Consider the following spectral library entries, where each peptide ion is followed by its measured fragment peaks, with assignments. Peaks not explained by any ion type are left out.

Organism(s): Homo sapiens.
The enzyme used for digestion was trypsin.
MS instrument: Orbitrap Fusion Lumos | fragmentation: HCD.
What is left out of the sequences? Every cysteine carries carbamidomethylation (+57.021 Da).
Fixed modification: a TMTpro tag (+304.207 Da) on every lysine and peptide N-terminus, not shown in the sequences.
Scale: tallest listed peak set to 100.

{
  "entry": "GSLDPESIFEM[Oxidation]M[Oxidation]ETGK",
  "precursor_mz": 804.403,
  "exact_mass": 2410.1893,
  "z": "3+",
  "mz": [120.081,227.103,277.085,277.118,296.124,305.214,314.135,424.154,451.321,508.342,562.353,609.390,677.380,720.422,738.432,821.470,885.467,903.475,968.505,972.496,990.507,1085.581,1103.591,1250.659,1379.702],
  "rel": [11,7,9,7,19,7,6,6,25,41,9,44,100,6,21,8,7,14,6,29,23,12,15,8,6],
  "assignment": ["immonium F","internal-PE","internal-EM[Oxidation]","internal-FE","internal-PES-H2O","cleaved tag","internal-PES","internal-FEM[Oxidation]","y1","y2","b3","y3","b4","y4-H2O","y4","y5-CH4SO","y5","b6","y6-CH4SO","b7-H2O","b7","b8-H2O","b8","b9","b10"]
}
Posterior probability: 99%

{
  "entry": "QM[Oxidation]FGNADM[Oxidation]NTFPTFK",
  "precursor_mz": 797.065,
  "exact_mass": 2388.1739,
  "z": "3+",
  "mz": [120.081,171.113,198.087,199.107,216.098,262.085,305.214,398.748,433.273,451.320,516.310,580.308,598.389,699.436,727.377,778.478,784.398,834.443,898.440,905.480,943.557,969.478,1020.506,1084.505,1167.542],
  "rel": [27,19,13,17,18,14,24,45,46,100,13,44,86,51,38,14,25,25,50,17,31,40,24,44,14],
  "assignment": ["immonium F","internal-PT-CO","internal-NT-H2O","internal-PT","internal-NT","internal-M[Oxidation]N","cleaved tag","y4^2","b1","y1","b2-CH4SO","b2","y2","y3","b3","y4-H2O","b4","b5-CH4SO","b5","b6-CH4SO","y5","b6","b7-CH4SO","b7","b8-CH4SO"]
}
Posterior probability: 99%

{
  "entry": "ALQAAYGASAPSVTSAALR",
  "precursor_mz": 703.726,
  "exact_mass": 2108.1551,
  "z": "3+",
  "mz": [136.076,175.119,185.092,221.092,292.129,376.252,451.259,489.336,517.309,617.394,618.357,688.431,717.425,731.473,759.469,804.457,884.492,901.510,922.532,972.546,979.553,1059.579,1130.614,1187.638,1350.703,1351.706],
  "rel": [50,9,4,6,5,9,8,16,6,27,11,31,6,4,64,12,4,100,8,11,5,21,6,14,4,6],
  "assignment": ["immonium Y","y1","internal-PS","internal-YG","internal-AYG","b1","y9^2","b2","y5","b3","y6","b4","y7","a5","b5","y8","y9-NH3","y9","b6","y10","b7","y11","y12","y13","y14","y14 isotope"]
}
Posterior probability: 99%

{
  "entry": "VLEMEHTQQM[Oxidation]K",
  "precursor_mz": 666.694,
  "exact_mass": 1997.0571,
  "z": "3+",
  "mz": [110.071,305.214,376.288,404.283,451.321,522.280,522.781,534.358,572.806,573.306,598.356,646.410,661.023,662.415,777.450,790.475,891.523,906.493],
  "rel": [89,32,22,50,65,36,41,48,27,33,21,48,26,36,33,21,22,100],
  "assignment": ["immonium H","cleaved tag","a1","b1","y1","b6^2","b6^2 isotope","y2-CH4SO","b7^2","b7^2 isotope","y2","b3","precursor-NH3^3","y3-CH4SO","b4","y4-CH4SO","y5-CH4SO","b5"]
}
Posterior probability: 99%